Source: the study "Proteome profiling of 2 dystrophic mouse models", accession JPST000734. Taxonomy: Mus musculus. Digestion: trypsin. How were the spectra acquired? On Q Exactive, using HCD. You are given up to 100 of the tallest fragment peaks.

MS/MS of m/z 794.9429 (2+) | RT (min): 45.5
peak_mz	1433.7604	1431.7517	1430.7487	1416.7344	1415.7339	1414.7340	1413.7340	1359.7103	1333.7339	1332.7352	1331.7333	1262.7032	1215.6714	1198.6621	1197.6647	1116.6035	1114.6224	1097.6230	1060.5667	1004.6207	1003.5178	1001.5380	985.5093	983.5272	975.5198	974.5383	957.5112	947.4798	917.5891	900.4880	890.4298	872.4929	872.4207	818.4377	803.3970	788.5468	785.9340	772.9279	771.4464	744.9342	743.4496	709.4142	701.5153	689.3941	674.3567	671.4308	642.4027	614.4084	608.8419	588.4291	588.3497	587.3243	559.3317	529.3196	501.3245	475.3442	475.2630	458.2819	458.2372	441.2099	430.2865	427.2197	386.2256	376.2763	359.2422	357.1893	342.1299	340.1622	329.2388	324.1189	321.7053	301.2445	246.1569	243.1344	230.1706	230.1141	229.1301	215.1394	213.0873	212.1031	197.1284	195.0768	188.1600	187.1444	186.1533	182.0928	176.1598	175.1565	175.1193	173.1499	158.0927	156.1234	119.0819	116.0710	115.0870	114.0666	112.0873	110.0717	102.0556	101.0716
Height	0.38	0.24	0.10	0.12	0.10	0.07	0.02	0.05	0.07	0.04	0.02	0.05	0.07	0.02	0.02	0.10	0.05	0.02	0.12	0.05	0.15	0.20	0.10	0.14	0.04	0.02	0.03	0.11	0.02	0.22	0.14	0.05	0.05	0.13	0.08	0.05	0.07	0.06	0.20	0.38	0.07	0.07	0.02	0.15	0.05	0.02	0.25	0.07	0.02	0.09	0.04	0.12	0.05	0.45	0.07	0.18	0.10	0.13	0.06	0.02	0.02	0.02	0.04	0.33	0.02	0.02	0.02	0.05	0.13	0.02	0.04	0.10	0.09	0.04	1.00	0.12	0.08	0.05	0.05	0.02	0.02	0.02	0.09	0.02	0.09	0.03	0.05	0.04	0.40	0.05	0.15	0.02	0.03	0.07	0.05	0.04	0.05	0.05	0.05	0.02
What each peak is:
- y(1) +R, 175.1193
- y(2) +A, 246.1569
- y(4) +TQ, 475.2630
- y(5) +I, 588.3497
- y(6) +T, 689.3941
- y(7) +E, 818.4377
- y(8) +E, 947.4798
- y(9) +L, 1060.5667
- b(2) +(tmt)-AK(succ), 529.3196
- b(3) +L, 642.4027
- b(4) +E, 771.4464
- b(5) +E, 900.4880
- b(6) +T, 1001.5380
- b(7) +I, 1114.6224
- b(8) +T, 1215.6714
- y(1)-NH3, 158.0927
- y(2)-NH3, 229.1301
- y(3)-NH3, 357.1893
- y(4)-NH3, 458.2372
- b(6)-H2O, 983.5272
- b(8)-H2O, 1197.6647
- a(2), 501.3245
- a(3), 614.4084
- a(4), 743.4496
- a(5), 872.4929
- precursor-H2O^2+, 785.9340
- imm. Q, 101.0716
- imm. E, 102.0556
- imm. R-NH3, 112.0873
- tag ion, 230.1706
- b(8)-H2O isotope, 1198.6621
What it could be:
- (tmt)-AK(succ)LEETITQAR - very likely
Modified residues: a TMT 6/10/11-plex tag on the N-terminus and succinylation on K2 | Formula: C65[13C]4H118N17[15N]O24 | Theoretical neutral mass: 1587.8671 Da | Error: +2.6 ppm | Intensity explained: 47% | Cleavages seen: 9 of 10 | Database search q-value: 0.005 | Taxon: Mus musculus | Neutral mass: 1587.871 Da